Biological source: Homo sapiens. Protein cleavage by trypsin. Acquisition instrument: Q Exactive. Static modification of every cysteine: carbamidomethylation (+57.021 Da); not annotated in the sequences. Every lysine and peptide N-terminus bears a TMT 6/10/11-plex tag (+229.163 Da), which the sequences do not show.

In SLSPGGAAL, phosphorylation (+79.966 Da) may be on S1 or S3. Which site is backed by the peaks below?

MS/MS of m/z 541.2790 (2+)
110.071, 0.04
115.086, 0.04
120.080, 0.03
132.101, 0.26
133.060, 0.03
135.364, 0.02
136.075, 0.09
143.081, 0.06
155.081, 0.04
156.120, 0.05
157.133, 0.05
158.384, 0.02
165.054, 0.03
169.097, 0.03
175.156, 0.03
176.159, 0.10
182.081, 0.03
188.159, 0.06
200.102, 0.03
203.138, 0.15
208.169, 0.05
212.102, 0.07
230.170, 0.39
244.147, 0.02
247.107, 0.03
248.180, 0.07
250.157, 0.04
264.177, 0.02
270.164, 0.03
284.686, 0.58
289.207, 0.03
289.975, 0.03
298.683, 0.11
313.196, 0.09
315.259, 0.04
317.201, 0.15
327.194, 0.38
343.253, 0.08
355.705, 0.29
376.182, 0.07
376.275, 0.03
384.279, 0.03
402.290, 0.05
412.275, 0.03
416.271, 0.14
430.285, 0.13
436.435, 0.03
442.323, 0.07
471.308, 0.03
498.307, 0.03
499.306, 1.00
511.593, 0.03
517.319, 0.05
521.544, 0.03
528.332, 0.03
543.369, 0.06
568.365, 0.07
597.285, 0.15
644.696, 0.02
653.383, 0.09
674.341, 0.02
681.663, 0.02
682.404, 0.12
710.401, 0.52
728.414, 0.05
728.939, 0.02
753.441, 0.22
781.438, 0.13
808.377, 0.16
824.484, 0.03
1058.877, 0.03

Supporting ion data: b1 at 317.201 and b2 at 430.285. Fit: S3, not S1. The peptide is SLS[Phospho]PGGAAL, with the modification on S3.

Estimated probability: 0.99
Peak annotations: y1 = 132.101 | internal GAA = 200.102 | y2 = 203.138 | internal PGG = 212.102 | intact tag = 230.170 | a1 = 289.207 | b1 = 317.201 | a2 = 402.290 | b2-H2O = 412.275 | b2 = 430.285 | b3-H3PO4 = 499.306 | b3 = 597.285 | b5-H3PO4 = 653.383 | b6-H3PO4 = 710.401 | b7-H3PO4 = 781.438 | b6 = 808.377